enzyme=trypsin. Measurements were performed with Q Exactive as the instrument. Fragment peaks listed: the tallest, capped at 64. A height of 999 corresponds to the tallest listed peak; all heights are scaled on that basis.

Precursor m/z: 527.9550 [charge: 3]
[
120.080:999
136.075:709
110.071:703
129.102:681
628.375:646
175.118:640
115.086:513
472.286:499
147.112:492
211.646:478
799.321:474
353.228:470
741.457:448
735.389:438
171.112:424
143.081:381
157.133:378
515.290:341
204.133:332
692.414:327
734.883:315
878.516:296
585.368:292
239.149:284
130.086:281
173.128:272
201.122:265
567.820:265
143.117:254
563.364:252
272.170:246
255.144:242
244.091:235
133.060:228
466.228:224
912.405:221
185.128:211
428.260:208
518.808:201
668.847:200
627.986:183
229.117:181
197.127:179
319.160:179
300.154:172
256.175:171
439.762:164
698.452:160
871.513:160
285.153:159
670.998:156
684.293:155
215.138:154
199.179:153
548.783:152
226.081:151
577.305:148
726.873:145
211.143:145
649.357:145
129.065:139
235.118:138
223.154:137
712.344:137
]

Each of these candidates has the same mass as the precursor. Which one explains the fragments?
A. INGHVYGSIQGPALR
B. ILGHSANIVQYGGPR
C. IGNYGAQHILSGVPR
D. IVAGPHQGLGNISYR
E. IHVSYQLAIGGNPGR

IGNYGAQHILSGVPR, option C. Ion types: b and y; matched: 4 for A, 3 for B, 13 for C, 2 for D and 2 for E.

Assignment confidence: 0.99
Fragment assignments: 175.118 is y1, 272.170 is y2, 428.260 is y4, 515.290 is y5, 628.375 is y6, 741.457 is y7, 878.516 is y8, 439.762 is y8++, 567.820 is y11++, 649.357 is y12++, 734.883 is y14++, 171.112 is b2, 285.153 is b3, 255.144 is y2-NH3, 353.228 is y3-H2O, 143.117 is a2, 110.071 is imm. H, 136.075 is imm. Y, 735.389 is y14++ isotope